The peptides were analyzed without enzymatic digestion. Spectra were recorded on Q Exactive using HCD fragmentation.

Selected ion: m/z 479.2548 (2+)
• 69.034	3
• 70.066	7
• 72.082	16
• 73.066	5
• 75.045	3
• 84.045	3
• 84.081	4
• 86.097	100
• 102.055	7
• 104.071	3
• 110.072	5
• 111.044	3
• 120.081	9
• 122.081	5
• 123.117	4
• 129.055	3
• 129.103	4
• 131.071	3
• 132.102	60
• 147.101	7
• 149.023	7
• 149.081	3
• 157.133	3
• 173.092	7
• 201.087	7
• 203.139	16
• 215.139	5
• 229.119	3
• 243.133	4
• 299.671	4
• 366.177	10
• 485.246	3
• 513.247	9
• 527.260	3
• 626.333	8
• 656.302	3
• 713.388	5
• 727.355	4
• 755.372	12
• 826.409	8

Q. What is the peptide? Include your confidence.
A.
* VEHFLEAL (0.99)

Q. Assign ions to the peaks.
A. imm. V (72.082), imm. E-H2O (84.045), imm. L/I (86.097), imm. E (102.055), imm. H (110.072), imm. F (120.081), y1 (132.102), EA-CO internal (173.092), EA internal (201.087), y2 (203.139), LE-CO internal (215.139), b2 (229.119), LE internal (243.133), b3 (366.177), b4 (513.247), EHFL internal (527.260), b5 (626.333), b6 (755.372), b7 (826.409)

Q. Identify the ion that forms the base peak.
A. At m/z 86.097 the ion is imm. L/I, which denotes the immonium ion of leucine or isoleucine.

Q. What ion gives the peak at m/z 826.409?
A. The signal at m/z 826.409 corresponds to b7, namely the first 7 residues (VEHFLEA), charge 1+.

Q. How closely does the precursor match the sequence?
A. -1.8 ppm, based on a calculated m/z of 479.2556.